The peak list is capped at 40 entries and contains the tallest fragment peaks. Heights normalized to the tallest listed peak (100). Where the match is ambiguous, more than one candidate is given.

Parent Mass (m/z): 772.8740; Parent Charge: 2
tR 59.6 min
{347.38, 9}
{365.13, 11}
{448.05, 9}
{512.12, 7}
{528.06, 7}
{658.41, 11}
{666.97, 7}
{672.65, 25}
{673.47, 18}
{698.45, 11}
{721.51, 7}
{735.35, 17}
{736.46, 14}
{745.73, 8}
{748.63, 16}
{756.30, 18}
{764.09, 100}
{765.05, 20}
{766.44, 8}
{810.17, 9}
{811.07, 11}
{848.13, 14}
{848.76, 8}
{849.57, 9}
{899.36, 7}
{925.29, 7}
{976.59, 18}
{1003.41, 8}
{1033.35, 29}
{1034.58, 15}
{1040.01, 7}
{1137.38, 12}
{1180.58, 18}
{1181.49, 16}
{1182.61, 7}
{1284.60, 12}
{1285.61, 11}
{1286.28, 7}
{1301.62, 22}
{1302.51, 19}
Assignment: NSYFGQIDTAGFPK - confident
Mods: none
Chemical formula: C71H101N17O22
Calculated monoisotopic mass: 1543.7307 Da
Mass error: +1.8 ppm
Share of listed intensity explained: 58%
Bonds covered: 8 of 13
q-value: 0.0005
Precursor neutral mass: 1543.733 Da
Order taken from the database: N1-S2, Q6-I7, T9-A10, G11-F12, P13-K14
Assignments: 448.05 y4, 735.35 y7, 976.59 y9, 1033.35 y10, 1180.58 y11, 672.65 y12^2+, 365.13 b3, 512.12 b4, 810.17 b7, 925.29 b8, 1301.62 b12, 1137.38 b11-NH3, 1284.60 b12-NH3, 764.09 precursor-H2O^2+, 1181.49 y11 isotope, 1285.61 b12-NH3 isotope, 1302.51 b12 isotope

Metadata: Synthetic consortia of gut-derived bacteria were grown as single cultures, pairwise cultures and four-member communities in YCFA medium with wheat straw fiber or fructose as the carbon source. Proteomes of cell pellets and supernatants were profiled to test how community partners, versus carbon source, shape each species' protein abundance and functional overlap. Cell pellets sonicated, proteins separated by SDS-PAGE with in-gel digestion, or S-Trap plus basic pH reversed-phase fractionation for pairwise pellets; supernatants enriched with StrataClean beads then gel. C18 nanoLC, CID data-dependent MS/MS on LTQ Orbitrap, Velos Pro or Elite. Digestion: trypsin. Peptides were fragmented with CID. The fragment scans are low resolution (about ±0.5 m/z).